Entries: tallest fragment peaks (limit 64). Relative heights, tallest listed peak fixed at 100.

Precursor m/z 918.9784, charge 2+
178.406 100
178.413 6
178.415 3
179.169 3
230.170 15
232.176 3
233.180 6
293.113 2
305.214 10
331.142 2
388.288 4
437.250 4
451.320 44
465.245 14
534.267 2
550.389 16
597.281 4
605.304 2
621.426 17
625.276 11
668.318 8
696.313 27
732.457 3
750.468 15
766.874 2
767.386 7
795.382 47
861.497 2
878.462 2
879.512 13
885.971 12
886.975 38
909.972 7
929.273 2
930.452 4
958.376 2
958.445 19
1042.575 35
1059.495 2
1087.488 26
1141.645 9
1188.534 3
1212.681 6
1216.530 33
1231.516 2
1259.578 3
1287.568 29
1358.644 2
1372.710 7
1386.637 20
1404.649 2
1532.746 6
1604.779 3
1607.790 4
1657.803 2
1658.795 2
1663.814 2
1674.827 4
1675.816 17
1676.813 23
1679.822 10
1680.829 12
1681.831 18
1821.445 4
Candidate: [TMTpro]-C[Carbamidomethyl]C[Carbamidomethyl]AVYEEAVK[TMTpro] (prob. 0.99)
Formula: C67[13C]14H131N15[15N]4O24S2; Monoisotopic mass: 1835.9407 Da; Precursor error: +0.8 ppm; Bonds covered: 9 of 9; Source protein: U3 small nucleolar RNA-associated protein 6 homolog (UTP6, Q9NYH9); Residues: 309-318; Organism: Homo sapiens; Residues the ladder does not order: none
What each peak is: int. YE = 293.113, whole tag = 305.214, int. C[Carbamidomethyl]AV = 331.142, a1 = 437.250, y1 = 451.320, b1 = 465.245, y2 = 550.389, a2 = 597.281, y3 = 621.426, b2 = 625.276, a3 = 668.318, b3 = 696.313, y4-18 = 732.457, y4 = 750.468, a4 = 767.386, b4 = 795.382, y5-18 = 861.497, y5 = 879.512, precursor-18^2 = 909.972, a5 = 930.452, b5 = 958.445, y6 = 1042.575, a6 = 1059.495, b6 = 1087.488, y7 = 1141.645, a7 = 1188.534, y8 = 1212.681, b7 = 1216.530, a8 = 1259.578, b8 = 1287.568, a9 = 1358.644, y9 = 1372.710, b9 = 1386.637

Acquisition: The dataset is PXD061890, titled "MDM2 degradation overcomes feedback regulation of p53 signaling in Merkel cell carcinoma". Origin (species): Homo sapiens. enzyme=trypsin. Tandem mass spectra were obtained on Orbitrap Fusion Lumos by means of HCD fragmentation.